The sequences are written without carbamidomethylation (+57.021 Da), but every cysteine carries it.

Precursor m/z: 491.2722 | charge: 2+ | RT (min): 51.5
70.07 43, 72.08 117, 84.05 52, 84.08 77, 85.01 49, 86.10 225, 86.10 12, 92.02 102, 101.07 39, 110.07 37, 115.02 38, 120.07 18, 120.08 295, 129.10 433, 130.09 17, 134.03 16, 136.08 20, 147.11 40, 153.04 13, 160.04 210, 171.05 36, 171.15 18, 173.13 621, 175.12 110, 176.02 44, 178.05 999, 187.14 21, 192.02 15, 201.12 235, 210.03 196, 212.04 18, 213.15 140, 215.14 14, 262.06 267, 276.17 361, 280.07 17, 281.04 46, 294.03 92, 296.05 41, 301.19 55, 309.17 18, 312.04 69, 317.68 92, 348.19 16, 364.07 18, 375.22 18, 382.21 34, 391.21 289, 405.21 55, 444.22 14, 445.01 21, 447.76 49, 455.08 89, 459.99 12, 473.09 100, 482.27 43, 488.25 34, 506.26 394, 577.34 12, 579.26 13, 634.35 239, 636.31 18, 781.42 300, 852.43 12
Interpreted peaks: {"a2": 173.13, "y4": 506.26, "y2": 276.17, "y6": 781.42, "imm. F": 120.08, "y6++": 391.21, "y5": 634.35, "b2": 201.12, "imm. L/I": 86.10, "y1": 175.12, "y5++": 317.68, "imm. K-NH3": 84.08, "y3": 405.21, "imm. E-H2O": 84.05, "y7++": 447.76, "precursor-H2O++": 482.27, "y6-H2O++": 382.21, "y4-H2O": 488.25, "y5-NH3++": 309.17, "b3": 348.19, "b5": 577.34}
Interpretation: SLFKTETR
Chance of being right: 0.99
Mass error: +0.8 ppm | Cleavages seen: 7 of 7 | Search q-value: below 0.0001 | Neutral mass: 980.530 Da | Order not shown by the fragments: none

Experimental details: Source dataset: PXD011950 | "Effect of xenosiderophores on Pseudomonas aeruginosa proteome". Biological source: Pseudomonas aeruginosa PAO1. Conditions of this sample: strain: PAO1; material: cell lysate; medium: iron-starvation medium. Digestion enzyme: trypsin. Instrument for these spectra: Q Exactive.